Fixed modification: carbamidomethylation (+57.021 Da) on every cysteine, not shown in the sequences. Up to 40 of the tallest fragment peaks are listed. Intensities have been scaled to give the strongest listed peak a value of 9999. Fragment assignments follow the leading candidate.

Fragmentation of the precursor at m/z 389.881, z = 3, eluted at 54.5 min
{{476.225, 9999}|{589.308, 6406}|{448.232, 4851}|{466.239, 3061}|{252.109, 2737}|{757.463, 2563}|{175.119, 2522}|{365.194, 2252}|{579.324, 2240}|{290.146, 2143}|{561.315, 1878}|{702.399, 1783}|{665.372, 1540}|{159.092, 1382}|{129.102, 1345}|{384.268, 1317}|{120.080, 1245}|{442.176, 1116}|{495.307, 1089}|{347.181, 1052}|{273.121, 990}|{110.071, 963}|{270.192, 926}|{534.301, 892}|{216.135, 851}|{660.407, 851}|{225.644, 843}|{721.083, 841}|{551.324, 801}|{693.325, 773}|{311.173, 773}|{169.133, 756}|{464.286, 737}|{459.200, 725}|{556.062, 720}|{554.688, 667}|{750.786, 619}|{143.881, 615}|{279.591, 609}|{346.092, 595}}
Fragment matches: 476.225 -> y3, 589.308 -> y4, 448.232 -> b4-H2O, 466.239 -> b4, 252.109 -> b2, 175.119 -> y1, 365.194 -> b3, 579.324 -> b5, 290.146 -> y2, 561.315 -> b5-H2O, 702.399 -> y5, 159.092 -> immonium W, 347.181 -> b3-H2O, 273.121 -> y2-NH3, 110.071 -> immonium H, 459.200 -> y3-NH3
Potential peptides:
1) HNITLLWDR (prob. 0.99)
Modifications: none
Chemical formula: C53H82N16O14
Monoisotopic mass: 1166.6196 Da
Matched intensity: 66%
Backbone bonds with an ion: 7 of 8
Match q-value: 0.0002
Order not fixed by the main ion series: H1-N2

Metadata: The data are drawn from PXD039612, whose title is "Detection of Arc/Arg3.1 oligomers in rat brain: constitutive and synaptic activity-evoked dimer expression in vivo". The origin of the sample is Rattus norvegicus. Cleaved with trypsin. Instrument: Orbitrap Exploris 480 (fragmentation by HCD).